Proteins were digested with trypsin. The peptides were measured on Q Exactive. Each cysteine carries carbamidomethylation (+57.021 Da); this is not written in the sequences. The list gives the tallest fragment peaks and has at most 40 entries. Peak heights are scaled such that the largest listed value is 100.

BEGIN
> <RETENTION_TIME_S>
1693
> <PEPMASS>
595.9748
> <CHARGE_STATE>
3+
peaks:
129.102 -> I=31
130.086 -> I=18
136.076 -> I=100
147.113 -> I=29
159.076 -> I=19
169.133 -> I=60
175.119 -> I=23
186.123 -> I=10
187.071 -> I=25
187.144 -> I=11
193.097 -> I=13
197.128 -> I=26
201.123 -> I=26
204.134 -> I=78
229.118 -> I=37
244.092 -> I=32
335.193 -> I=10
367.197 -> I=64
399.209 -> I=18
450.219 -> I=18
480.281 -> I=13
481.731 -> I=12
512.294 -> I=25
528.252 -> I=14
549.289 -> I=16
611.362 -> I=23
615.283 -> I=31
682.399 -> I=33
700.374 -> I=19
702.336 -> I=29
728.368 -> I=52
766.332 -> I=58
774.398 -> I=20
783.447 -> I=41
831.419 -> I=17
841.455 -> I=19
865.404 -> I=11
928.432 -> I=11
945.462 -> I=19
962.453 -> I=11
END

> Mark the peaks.
147.113: y_1 +K
335.193: y_3 +TS
450.219: y_4 +D
549.289: y_5 +V
774.398: y_7 +PQ
831.419: y_8 +G
945.462: y_9 +N
528.252: b_4
615.283: b_5 +S
728.368: b_6 +L
841.455: b_7 +L
129.102: y_1-H2O
130.086: y_1-NH3
928.432: y_9-NH3
700.374: a_6

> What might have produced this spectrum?
RENQSLLNGPQVDTSK [confident, 99%]
Looks chimeric with: DAGYTAVISHR/2 at m/z 595.30, with y_1 175.119, b_2 187.071, b_3 244.092, y_3 399.209, y_4 512.294, y_5 611.362, y_6 682.399, y_7 783.447